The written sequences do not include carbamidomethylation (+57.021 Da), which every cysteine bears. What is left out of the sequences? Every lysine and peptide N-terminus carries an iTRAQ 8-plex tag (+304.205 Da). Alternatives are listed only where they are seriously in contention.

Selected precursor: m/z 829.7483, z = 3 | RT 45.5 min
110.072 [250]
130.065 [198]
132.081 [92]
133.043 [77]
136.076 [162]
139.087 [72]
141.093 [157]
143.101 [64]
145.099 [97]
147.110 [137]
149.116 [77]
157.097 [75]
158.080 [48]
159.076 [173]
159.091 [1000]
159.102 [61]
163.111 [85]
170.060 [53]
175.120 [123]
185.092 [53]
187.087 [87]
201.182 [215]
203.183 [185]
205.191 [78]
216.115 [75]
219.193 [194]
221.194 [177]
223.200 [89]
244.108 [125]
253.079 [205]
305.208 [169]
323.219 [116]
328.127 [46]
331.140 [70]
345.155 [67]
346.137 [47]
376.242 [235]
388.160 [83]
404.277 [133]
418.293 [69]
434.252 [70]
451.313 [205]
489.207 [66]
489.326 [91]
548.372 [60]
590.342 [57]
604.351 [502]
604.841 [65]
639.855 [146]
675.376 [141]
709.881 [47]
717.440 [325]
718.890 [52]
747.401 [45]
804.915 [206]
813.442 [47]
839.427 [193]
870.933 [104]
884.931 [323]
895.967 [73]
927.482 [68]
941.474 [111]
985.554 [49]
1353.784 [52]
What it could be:
  AIDIPAQGHAASGDCIVSGWGT, probability 99%
Modified residues: only the fixed ones | Molecular formula: C100[13C]7H167N30[15N]O35S | Theoretical neutral mass: 2486.2167 Da | Explained intensity: 48% | Order not shown by the fragments: P5-A10, V17-T22
Matched peaks: 110.072 -> immonium H, 133.043 -> immonium C(cam), 159.076 -> y2-H2O, 159.091 -> immonium W, 244.108 -> int GW, 331.140 -> int SGW, 345.155 -> y3-H2O, 376.242 -> b1, 388.160 -> int SGWG, 489.207 -> y5-H2O, 489.326 -> b2, 604.351 -> b3, 639.855 -> b10^2+, 675.376 -> b11^2+, 709.881 -> b12-H2O^2+, 717.440 -> b4, 718.890 -> b12^2+, 747.401 -> b13^2+, 804.915 -> b14^2+, 884.931 -> b15^2+, 941.474 -> b16^2+

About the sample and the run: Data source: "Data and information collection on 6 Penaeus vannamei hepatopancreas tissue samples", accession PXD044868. The sample was prepared from Penaeus vannamei. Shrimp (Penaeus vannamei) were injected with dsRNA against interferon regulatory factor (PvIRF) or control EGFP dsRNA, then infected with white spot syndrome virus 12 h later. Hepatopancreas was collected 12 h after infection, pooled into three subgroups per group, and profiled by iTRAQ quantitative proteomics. Experimental condition: material: hepatopancreas; treatment: white spot syndrome virus infection; time: 12 h post infection. Protease used: trypsin. Acquired on Q Exactive HF.